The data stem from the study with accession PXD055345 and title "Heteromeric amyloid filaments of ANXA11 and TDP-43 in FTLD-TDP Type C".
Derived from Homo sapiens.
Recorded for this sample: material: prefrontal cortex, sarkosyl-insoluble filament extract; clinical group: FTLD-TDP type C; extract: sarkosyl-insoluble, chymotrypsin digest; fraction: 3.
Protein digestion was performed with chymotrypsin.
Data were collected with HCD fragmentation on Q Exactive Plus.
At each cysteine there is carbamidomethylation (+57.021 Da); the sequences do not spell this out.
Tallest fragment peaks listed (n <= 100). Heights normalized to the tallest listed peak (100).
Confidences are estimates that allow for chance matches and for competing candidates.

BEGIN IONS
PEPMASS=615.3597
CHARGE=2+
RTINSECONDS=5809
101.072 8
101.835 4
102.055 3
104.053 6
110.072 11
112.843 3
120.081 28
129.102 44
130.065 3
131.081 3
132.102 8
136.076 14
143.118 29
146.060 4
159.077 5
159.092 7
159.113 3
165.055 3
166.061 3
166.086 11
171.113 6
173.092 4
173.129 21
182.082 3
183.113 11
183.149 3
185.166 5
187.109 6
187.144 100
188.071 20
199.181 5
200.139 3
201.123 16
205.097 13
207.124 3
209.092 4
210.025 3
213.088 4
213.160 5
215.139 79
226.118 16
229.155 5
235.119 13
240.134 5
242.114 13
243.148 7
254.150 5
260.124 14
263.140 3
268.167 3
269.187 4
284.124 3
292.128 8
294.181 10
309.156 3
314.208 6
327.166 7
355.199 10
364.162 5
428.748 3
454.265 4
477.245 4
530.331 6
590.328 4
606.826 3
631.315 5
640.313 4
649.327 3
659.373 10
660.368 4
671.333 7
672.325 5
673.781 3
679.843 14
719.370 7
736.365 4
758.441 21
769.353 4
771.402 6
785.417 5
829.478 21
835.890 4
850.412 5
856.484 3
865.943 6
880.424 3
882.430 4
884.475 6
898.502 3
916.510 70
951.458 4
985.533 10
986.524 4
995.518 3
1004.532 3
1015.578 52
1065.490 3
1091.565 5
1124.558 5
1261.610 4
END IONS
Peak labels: a2 (187.144) | b2 (215.139) | y8 (916.510) | y9 (1015.578) | y6 (758.441) | y7 (829.478) | y5 (659.373) | b9 (985.533) | y1 (132.102) | y4 (530.331) | b3 (314.208) | b5-H2O (454.265) | b8^2+ (428.748) | y8-H2O (898.502) | Imm-E (102.055) | b8 (856.484)
Best candidate: TLVSAVERELL - near certain
Modified residues: none
Monoisotopic mass: 1228.7027 Da
Precursor error: +1.7 ppm
Bonds covered: 9 of 10
Taxon: Homo sapiens
Observed mass: 1228.705 Da
Order not fixed by the main ion series: T1-L2